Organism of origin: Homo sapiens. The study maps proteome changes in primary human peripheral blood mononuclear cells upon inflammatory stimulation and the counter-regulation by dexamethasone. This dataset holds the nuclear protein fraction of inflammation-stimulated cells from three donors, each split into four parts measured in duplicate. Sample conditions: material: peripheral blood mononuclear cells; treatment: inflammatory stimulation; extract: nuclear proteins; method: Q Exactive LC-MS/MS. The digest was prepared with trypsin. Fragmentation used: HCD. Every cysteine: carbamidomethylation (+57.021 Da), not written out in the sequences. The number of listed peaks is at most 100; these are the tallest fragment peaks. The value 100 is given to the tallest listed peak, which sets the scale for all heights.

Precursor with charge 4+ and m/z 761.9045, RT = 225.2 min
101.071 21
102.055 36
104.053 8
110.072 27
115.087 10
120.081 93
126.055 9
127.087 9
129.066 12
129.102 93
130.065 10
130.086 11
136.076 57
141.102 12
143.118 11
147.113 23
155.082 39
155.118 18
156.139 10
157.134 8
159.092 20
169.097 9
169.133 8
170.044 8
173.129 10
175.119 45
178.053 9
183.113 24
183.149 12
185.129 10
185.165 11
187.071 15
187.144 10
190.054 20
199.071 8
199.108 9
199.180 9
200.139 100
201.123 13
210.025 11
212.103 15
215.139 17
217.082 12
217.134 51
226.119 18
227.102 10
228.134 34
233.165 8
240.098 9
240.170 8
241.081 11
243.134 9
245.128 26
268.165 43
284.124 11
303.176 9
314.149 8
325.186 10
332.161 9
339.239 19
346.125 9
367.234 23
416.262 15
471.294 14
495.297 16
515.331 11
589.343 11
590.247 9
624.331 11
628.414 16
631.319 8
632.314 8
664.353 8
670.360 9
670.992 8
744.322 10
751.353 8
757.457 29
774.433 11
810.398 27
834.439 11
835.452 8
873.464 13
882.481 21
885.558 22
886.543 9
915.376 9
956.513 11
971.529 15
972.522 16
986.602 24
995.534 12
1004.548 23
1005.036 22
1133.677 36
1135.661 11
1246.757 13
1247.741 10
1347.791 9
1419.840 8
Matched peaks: y1 +R 175.119, y2 +Q 303.176, y3 +L 416.262, y4 +V 515.331, y5 +L 628.414, y6 +E 757.457, y7 +K 885.558, y8 +T 986.602, y9 +F 1133.677, y10 +L 1246.757, y11 +T 1347.791, y13^2+ +EA 774.433, y15^2+ +SE 882.481, y17^2+ +PF 1004.548, b2 +NL 228.134, b3 +P 325.186, b5 +GL 495.297, y15-18^2+ 873.464, y17-18^2+ 995.534, b8-17 834.439, a2 200.139, int(LPG) 268.165, int(GEP) 284.124, int(PFS-18) 314.149, int(PFS) 332.161, int(SEE) 346.125, int(PGLV) 367.234, int(PFSEE) 590.247, imm(Q) 101.071, imm(E) 102.055, imm(F) 120.081
Top candidate: NLPGLVQEGEPFSEEATLFTKELVLQR
Reliability: 99%
PTMs: none | Molecular formula: C137H218N34O44 | Cleavages seen: 17 of 26 | From protein: Staphylococcal nuclease domain-containing protein 1 (SND1, Q7KZF4) | Species: Homo sapiens | Neutral mass: 3043.589 Da | Order not fixed by the main ion series: N1-L2, G4-L5, V6-E10, P11-F12, S13-E14, E15-A16